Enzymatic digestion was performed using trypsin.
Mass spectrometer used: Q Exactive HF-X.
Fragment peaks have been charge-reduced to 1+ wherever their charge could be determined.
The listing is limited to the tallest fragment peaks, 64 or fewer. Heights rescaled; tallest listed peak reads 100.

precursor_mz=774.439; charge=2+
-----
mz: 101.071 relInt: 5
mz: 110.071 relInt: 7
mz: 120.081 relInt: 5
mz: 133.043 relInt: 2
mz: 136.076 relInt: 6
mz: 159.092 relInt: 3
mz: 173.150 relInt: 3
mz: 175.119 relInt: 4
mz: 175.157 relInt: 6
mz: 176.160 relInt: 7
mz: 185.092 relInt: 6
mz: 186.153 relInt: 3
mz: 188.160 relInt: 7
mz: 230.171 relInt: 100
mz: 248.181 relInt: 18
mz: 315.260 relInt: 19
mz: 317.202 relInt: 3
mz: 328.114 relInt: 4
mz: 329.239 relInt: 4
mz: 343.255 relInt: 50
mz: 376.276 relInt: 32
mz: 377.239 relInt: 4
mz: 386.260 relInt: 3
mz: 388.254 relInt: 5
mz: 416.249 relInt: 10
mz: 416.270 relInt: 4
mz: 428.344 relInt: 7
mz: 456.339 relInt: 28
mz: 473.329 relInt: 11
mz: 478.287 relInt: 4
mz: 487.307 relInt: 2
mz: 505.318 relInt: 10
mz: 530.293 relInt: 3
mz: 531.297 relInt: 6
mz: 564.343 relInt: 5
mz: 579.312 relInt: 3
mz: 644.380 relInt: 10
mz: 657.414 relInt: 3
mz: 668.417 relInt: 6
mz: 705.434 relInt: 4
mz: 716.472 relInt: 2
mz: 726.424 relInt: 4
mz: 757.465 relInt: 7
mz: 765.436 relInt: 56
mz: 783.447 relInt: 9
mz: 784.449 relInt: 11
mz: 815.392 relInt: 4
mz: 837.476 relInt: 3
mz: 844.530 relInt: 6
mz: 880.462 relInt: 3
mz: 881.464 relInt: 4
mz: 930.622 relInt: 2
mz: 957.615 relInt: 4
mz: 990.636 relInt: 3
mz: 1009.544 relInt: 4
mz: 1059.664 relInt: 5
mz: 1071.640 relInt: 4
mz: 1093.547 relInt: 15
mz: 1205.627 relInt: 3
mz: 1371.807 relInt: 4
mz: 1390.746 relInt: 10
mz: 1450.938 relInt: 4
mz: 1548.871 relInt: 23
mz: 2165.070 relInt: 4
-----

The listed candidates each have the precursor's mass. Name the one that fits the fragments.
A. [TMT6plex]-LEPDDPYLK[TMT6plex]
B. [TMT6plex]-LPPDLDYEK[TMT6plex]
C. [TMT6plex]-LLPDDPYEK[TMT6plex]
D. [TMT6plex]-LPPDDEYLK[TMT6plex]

Candidate C.

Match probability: 99%
Fragment matches: Imm-Y = 136.076; whole tag = 230.171; a1 = 315.260; internal-PDD = 328.114; b1 = 343.255; y1 = 376.276; a2 = 428.344; b2 = 456.339; y2-H2O = 487.307; y2 = 505.318; b4 = 668.417; y4 = 765.436; b5 = 783.447; y5 = 880.462; y8 = 1205.627